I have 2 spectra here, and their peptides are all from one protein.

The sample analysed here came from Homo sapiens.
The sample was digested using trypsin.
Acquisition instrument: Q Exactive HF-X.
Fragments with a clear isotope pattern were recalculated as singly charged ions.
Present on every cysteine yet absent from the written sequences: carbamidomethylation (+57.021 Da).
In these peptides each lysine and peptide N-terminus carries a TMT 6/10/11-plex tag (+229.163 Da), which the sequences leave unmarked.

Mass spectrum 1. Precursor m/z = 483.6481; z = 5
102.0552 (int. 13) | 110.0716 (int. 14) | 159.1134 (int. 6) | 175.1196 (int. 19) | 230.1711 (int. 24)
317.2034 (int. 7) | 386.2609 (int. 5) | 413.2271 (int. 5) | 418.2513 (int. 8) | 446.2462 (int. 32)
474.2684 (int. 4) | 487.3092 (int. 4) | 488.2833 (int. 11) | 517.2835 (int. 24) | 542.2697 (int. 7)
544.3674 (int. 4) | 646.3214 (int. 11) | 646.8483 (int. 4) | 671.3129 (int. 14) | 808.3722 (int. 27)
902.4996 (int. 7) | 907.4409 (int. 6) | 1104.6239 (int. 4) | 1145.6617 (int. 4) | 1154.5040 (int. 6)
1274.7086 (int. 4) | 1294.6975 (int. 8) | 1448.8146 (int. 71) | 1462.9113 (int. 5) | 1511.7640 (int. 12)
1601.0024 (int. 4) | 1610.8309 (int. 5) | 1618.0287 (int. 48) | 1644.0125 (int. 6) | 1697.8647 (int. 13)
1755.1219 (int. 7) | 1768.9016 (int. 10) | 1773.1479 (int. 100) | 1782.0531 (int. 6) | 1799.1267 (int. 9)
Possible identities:
  SEAEASVKSCVHEEHTR [0.99]
What each peak is: 102.0552 imm E; 110.0716 imm H; 175.1196 y1+; 230.1711 cleaved tag; 317.2034 b1+; 413.2271 y3+; 418.2513 a2+; 446.2462 b2+; 517.2835 b3+; 542.2697 y4+; 544.3674 int. SVK; 646.3214 b4+; 671.3129 y5+; 808.3722 y6+; 907.4409 y7+; 1154.5040 y9+; 1511.7640 y10+; 1610.8309 y11+; 1697.8647 y12+; 1768.9016 y13+

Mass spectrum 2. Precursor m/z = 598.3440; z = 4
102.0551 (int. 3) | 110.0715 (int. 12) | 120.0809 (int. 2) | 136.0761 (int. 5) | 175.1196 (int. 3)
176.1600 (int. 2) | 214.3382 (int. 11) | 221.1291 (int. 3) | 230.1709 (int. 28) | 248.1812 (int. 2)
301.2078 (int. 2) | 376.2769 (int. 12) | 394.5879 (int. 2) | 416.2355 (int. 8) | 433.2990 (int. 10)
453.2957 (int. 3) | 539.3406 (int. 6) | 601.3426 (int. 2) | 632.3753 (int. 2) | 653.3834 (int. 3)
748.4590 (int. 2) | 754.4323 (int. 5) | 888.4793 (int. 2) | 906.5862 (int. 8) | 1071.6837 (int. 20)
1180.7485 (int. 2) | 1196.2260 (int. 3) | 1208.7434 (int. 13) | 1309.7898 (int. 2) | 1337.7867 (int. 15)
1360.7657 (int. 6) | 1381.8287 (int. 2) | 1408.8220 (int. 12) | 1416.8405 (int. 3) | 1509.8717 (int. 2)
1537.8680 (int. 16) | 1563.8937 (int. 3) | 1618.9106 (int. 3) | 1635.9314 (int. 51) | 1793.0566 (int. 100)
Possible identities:
  ELELKHEAEVTNYK [0.99]
What each peak is: 102.0551 imm E; 110.0715 imm H; 136.0761 imm Y; 230.1709 cleaved tag; 376.2769 y1+; 539.3406 y2+; 601.3426 b3+; 653.3834 y3+; 754.4323 y4+; 1071.6837 b5+; 1180.7485 a6+; 1208.7434 b6+; 1309.7898 a7+; 1337.7867 b7+; 1408.8220 b8+; 1509.8717 a9+; 1537.8680 b9+; 1618.9106 b10-H2O+

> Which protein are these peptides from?
A-kinase anchor protein 9 (AKAP9, Q99996).